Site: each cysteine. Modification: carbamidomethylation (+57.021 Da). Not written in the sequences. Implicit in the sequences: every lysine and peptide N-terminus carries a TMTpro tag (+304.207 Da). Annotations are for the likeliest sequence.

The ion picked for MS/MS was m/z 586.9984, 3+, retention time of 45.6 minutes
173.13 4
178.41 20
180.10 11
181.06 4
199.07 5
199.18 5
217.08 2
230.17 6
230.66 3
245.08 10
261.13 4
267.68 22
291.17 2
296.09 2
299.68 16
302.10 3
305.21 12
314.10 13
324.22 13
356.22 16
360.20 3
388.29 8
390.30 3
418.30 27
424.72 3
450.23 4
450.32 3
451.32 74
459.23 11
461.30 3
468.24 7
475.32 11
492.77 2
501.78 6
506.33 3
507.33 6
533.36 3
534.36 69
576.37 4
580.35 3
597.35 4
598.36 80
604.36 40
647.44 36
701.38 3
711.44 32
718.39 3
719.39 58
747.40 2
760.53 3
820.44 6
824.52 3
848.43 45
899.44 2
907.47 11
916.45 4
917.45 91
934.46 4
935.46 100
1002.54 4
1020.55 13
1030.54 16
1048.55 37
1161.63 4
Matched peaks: 451.32 = y1 +K, 598.36 = y2 +M(ox), 299.68 = y2++, 711.44 = y3 +L, 356.22 = y3++, 824.52 = y4 +L, 418.30 = b1 +L, 475.32 = b2 +G, 604.36 = b3 +E, 719.39 = b4 +D, 848.43 = b5 +E, 935.46 = b6 +S, 1048.55 = b7 +L, 1161.63 = b8 +L, 534.36 = y2-CH4SO, 580.35 = y2-H2O, 267.68 = y2-CH4SO++, 291.17 = y2-NH3++, 647.44 = y3-CH4SO, 324.22 = y3-CH4SO++, 760.53 = y4-CH4SO, 701.38 = b4-H2O, 917.45 = b6-H2O, 1030.54 = b7-H2O, 390.30 = a1, 576.37 = a3, 820.44 = a5, 907.47 = a6, 1020.55 = a7, 199.07 = int. ES-H2O, 217.08 = int. ES, 245.08 = int. ED, 261.13 = int. LM(ox), 302.10 = int. GED, 305.21 = intact tag
Match: LGEDESLLM(ox)K, near certain, 99%
PTMs: oxidation on M9 | Elemental formula: C64[13C]14H133N13[15N]4O25S | Precursor error: +0.2 ppm | Share of listed intensity explained: 85% | Bond coverage: 9 of 9 | From protein: Serine/threonine-protein phosphatase 6 regulatory subunit 3 (PPP6R3, Q5H9R7) | Protein positions: 96-105 | Protein's organism: Homo sapiens | Precursor neutral mass: 1757.973 Da | Residues whose order the peaks leave open: none

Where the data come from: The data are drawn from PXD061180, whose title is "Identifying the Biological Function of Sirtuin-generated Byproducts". Taxonomy: Homo sapiens. The sample: strain: HCT116; material: cell lysate; extract: soluble fraction after 48-58 °C heat gradient; multiplexed treatments: water control, O-acetyl-ADP-ribose, ADP-ribose, nicotinamide, NAD, AMP (1 mM each). Proteins were subjected to digestion with trypsin. The peptide ions were fragmented by HCD; the mass spectrometer was Orbitrap Fusion Lumos.